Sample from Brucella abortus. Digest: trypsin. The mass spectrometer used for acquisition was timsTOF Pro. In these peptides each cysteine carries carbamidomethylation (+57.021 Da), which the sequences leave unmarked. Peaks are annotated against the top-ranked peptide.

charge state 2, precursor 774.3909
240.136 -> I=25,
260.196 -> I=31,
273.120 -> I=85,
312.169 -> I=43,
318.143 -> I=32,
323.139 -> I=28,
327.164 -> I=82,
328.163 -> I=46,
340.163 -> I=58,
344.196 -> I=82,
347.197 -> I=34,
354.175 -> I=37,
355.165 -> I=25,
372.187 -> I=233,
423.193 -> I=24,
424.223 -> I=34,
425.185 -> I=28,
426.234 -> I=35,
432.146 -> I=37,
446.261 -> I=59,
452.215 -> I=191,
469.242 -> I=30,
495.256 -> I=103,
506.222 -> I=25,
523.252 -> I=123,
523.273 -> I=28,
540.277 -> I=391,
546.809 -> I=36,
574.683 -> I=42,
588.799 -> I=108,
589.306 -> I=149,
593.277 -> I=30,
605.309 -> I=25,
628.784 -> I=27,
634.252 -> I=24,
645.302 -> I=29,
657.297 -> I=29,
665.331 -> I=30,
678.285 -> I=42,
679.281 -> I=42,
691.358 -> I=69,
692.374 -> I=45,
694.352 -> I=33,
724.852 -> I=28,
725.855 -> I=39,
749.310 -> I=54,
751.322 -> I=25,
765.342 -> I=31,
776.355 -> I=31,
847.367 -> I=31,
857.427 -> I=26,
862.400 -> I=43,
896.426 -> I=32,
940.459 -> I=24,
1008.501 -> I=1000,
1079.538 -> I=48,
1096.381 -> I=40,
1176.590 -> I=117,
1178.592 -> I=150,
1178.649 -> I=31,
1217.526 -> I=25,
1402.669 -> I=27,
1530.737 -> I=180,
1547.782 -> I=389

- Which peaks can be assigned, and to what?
  y2 +IK 260.196 | y4 +DA 446.261 | y7 +TSG 691.358 | y10 +PGY 1008.501 | y11 +A 1079.538 | y12 +P 1176.590 | y12^2+ 588.799 | y15^2+ +TGN 724.852 | b4 372.187 | b5 +P 469.242 | b6 +A 540.277 | b8 +PG 694.352 | y14-H2O^2+ 665.331 | b3-H2O 240.136 | b4-H2O 354.175 | b4-NH3 355.165 | b5-NH3 452.215 | b6-NH3 523.252 | b10-H2O 940.459 | int TGN 273.120 | int PGY 318.143 | int GNPA 340.163 | int PGYTS 506.222 | y12^2+ 13C 589.306

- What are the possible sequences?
  * VTGNPAPGYTSGDAIK | 0.99